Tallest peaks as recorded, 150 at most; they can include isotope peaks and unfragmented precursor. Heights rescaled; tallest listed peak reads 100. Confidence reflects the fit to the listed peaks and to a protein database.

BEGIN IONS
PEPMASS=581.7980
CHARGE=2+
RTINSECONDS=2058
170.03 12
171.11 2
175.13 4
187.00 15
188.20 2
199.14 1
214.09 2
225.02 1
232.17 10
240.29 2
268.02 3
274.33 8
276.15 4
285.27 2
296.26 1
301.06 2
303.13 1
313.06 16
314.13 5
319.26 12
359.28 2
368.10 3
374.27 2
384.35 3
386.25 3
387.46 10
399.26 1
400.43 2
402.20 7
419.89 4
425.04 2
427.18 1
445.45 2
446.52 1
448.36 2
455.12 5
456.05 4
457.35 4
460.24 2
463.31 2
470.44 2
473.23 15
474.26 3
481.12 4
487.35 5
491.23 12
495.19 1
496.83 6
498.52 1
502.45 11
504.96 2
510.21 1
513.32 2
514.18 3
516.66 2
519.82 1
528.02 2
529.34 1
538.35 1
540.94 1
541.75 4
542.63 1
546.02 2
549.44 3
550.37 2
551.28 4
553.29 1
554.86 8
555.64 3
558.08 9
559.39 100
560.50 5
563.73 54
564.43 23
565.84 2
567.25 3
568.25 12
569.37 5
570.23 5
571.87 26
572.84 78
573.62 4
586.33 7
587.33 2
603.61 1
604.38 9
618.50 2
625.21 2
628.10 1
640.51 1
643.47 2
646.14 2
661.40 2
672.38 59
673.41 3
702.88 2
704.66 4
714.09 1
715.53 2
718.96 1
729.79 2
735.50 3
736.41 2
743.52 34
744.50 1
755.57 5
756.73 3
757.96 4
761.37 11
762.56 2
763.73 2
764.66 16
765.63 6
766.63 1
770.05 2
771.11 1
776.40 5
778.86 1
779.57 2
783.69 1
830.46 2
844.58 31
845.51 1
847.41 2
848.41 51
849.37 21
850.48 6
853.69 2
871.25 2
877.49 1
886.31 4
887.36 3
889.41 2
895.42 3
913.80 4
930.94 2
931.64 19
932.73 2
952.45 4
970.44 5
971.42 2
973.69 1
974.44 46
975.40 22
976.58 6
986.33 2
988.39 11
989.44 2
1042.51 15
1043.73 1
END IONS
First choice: C(cam)GTTALGDLVR (almost certain, 99%)
Molecular formula: C47H83N15O17S
Calculated mass: 1161.5812 Da
Backbone bonds with an ion: 8 of 10
Protein: Rhamnogalacturonan acetylesterase like protein (HYQ45_002603, A0A8I2ZZV9)
Position in protein: 256-266
Protein's organism: Verticillium longisporum
Precursor neutral mass: 1161.581 Da
Stretches of unproven order: C1-T3
Assignments: y1 = 175.13; y2 = 274.33; b3-H2O = 301.06; b3 = 319.26; y3 = 387.46; b4-H2O = 402.20; b5-H2O = 473.23; b5-H2O M+1 = 474.26; b5 = 491.23; y4 = 502.45; y5 = 559.39; y5 M+1 = 560.50; prec-H2O++ = 572.84; b6-H2O = 586.33; b6-H2O M+1 = 587.33; b6 = 604.38; b7 = 661.40; y6 = 672.38; y6 M+1 = 673.41; y7 = 743.52; y7 M+1 = 744.50; b8 = 776.40; y8 = 844.58; y8 M+1 = 845.51; b10-H2O = 970.44; b10-H2O M+1 = 971.42; b10 = 988.39; b10 M+1 = 989.44

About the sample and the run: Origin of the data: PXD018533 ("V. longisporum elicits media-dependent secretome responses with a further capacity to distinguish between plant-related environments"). The sample was taken from Verticillium longisporum. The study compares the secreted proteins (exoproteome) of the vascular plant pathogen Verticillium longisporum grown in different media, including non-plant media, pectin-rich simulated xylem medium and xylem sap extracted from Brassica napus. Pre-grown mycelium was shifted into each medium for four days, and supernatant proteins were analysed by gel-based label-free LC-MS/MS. Experimental condition: strain: Vl43; material: culture supernatant (exoproteome); medium: simulated xylem medium; time: 4 days in test medium after 4 days pre-culture. Digestion was done with trypsin. Spectra were recorded on LTQ Orbitrap Velos using CID fragmentation. Fragment m/z values are accurate only to about 0.5.